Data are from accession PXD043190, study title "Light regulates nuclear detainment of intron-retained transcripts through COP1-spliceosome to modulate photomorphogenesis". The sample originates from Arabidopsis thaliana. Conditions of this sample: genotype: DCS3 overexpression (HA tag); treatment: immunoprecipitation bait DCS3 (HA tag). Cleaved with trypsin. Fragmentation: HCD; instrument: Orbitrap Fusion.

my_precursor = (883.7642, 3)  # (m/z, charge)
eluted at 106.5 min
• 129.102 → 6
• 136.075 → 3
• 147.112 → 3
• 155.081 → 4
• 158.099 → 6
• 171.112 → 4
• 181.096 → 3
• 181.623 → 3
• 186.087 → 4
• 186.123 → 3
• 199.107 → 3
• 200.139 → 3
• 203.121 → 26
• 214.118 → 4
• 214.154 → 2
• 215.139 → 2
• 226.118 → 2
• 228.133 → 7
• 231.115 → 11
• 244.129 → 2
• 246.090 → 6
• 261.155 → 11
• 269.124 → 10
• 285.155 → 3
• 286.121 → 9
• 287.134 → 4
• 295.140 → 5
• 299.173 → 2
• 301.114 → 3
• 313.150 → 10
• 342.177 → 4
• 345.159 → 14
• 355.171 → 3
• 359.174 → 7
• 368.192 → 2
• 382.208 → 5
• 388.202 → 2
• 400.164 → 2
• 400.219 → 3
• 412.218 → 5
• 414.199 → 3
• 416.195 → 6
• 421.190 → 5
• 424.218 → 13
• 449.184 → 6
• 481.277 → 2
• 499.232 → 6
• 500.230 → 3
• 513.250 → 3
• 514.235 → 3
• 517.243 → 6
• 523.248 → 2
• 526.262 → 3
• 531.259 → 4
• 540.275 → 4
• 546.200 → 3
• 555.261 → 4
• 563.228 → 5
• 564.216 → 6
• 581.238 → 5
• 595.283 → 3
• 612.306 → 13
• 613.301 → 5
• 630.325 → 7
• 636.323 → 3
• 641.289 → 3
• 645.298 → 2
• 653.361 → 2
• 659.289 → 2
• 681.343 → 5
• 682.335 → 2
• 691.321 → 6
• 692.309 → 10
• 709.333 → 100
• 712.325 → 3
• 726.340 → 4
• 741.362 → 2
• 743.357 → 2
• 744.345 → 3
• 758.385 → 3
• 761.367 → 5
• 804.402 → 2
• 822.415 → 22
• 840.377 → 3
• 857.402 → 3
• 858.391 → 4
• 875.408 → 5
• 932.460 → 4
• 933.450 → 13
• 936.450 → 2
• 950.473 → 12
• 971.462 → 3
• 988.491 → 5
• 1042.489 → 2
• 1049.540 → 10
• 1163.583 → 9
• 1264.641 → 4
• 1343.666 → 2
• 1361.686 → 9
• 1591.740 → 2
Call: MVNATLMNIADNPTNVQLPGMYNK (high)
Precursor neutral mass: 2648.271 Da
Cleavage: one end was not made by the enzyme
Residues whose order the peaks leave open: M1-V2, A10-N12, P19-G20
Matched peaks: y1-H2O (129.102), imm. Y (136.075), y1 (147.112), PG internal (155.081), PT-CO internal (171.112), PT-H2O internal (181.096), NA internal (186.087), VN-CO internal (186.123), PT internal (199.107), NI-CO internal (200.139), a2 (203.121), VN internal (214.118), TL internal (215.139), NI internal (228.133), b2 (231.115), y2-NH3 (244.129), MN internal (246.090), y2 (261.155), NAT-H2O internal (269.124), VNA internal (285.155), PGM internal (286.121), NAT internal (287.134), NPT-H2O internal (295.140), NIA internal (299.173), ADN internal (301.114), NPT internal (313.150), NVQ internal (342.177), b3 (345.159), y6^2 (355.171), LMN internal (359.174), a4 (388.202), NATL internal (400.219), PTNV internal (412.218), NIAD internal (414.199), b4 (416.195), y3 (424.218), PGMY internal (449.184), b5-H2O (499.232), b5 (517.243), PTNVQ internal (540.275), y4 (555.261), PGMYN internal (563.228), b6-NH3 (613.301), b6 (630.325), PTNVQL internal (653.361), y12^2 (681.343), y6-NH3 (692.309), y6 (709.333), b7-H2O (743.357), b7-NH3 (744.345), b7 (761.367), y7 (822.415), b8-H2O (857.402), b8-NH3 (858.391), b8 (875.408), y8-NH3 (933.450), y17-NH3^2 (936.450), y8 (950.473), b9-NH3 (971.462), b9 (988.491), y9 (1049.540), y10 (1163.583), y11 (1264.641), y12-H2O (1343.666), y12 (1361.686)